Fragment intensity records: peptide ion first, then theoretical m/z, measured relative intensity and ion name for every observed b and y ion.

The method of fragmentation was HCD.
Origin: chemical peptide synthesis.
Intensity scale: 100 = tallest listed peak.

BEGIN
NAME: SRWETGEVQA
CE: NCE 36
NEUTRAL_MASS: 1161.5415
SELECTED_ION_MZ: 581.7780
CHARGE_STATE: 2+
159.095   1 (W immonium)
218.114   7 (y2)
244.140   3 (b2)
317.182   1 (y3)
359.169   1 (b6²⁺)
423.691   2 (b7²⁺)
430.220   1 (b3)
559.262   8 (b4)
660.310   6 (b5)
717.331   12 (b6)
846.374   100 (b7)
945.442   16 (b8)
1073.501   1 (b9)
END

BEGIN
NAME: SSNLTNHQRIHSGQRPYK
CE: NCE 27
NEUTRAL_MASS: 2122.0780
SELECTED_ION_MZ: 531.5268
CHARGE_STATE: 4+
147.113   3 (y1)
175.071   17 (b2)
289.114   5 (b3)
457.253   2 (y11³⁺)
502.939   4 (y12³⁺)
540.954   4 (y13³⁺)
574.636   45 (y14³⁺)
612.331   35 (y15³⁺)
650.345   100 (y16³⁺)
659.665   4 (b17³⁺)
679.356   25 (y17³⁺)
685.376   3 (y11²⁺)
753.905   3 (y12²⁺)
810.927   3 (y13²⁺)
835.442   3 (y7)
END

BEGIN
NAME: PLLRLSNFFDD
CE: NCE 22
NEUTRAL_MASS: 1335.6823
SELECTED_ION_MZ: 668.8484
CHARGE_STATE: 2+
134.045   2 (y1)
211.144   8 (b2)
249.072   27 (y2)
324.228   2 (b3)
340.726   1 (b6²⁺)
396.140   18 (y3)
397.748   2 (b7²⁺)
471.282   24 (b8²⁺)
480.329   4 (b4)
543.209   7 (y4)
544.816   23 (b9²⁺)
593.413   4 (b5)
602.330   100 (b10²⁺)
657.251   4 (y5)
680.445   7 (b6)
744.284   1 (y6)
794.488   11 (b7)
857.368   2 (y7)
941.557   27 (b8)
1013.469   2 (y8)
1088.625   17 (b9)
1126.553   6 (y9)
1203.652   1 (b10)
1239.637   2 (y10)
END

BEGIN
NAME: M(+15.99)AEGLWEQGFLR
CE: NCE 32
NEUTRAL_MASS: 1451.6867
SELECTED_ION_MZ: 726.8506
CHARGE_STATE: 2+
175.119   18 (y1)
219.080   41 (b2)
288.203   8 (y2)
348.122   27 (b3)
405.144   13 (b4)
435.271   4 (y3)
468.240   3 (y7²⁺)
492.293   22 (y4)
518.228   5 (b5)
553.293   1 (y9²⁺)
620.352   29 (y5)
704.307   2 (b6)
749.394   47 (y6)
833.350   1 (b7)
935.473   100 (y7)
1048.557   18 (y8)
1105.579   72 (y9)
1234.621   38 (y10)
1305.659   12 (y11)
END

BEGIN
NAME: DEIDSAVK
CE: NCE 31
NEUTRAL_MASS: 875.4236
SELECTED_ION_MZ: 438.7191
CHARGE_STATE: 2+
147.113   26 (y1)
245.077   64 (b2)
246.181   27 (y2)
316.684   2 (y6²⁺)
317.218   11 (y3)
358.161   1 (b3)
404.250   45 (y4)
519.277   85 (y5)
632.361   100 (y6)
761.404   2 (y7)
END

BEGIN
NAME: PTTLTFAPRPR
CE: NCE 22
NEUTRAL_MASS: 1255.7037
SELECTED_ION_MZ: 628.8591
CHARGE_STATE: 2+
175.119   22 (y1)
199.108   34 (b2)
272.172   87 (y2)
300.155   35 (b3)
413.239   32 (b4)
514.287   29 (b5)
525.326   100 (y4)
529.809   62 (y9²⁺)
580.333   75 (y10²⁺)
596.363   70 (y5)
732.393   29 (b7)
743.431   60 (y6)
844.479   88 (y7)
985.547   55 (b9)
END

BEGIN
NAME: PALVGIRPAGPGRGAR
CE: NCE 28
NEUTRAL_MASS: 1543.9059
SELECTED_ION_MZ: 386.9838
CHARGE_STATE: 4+
169.097   8 (b2)
175.119   4 (y1)
282.181   2 (b3)
303.178   1 (y3)
371.209   2 (y8²⁺)
388.895   11 (y12³⁺)
419.736   6 (y9²⁺)
421.918   21 (y13³⁺)
459.613   57 (y14³⁺)
483.292   100 (y15³⁺)
632.373   3 (y13²⁺)
END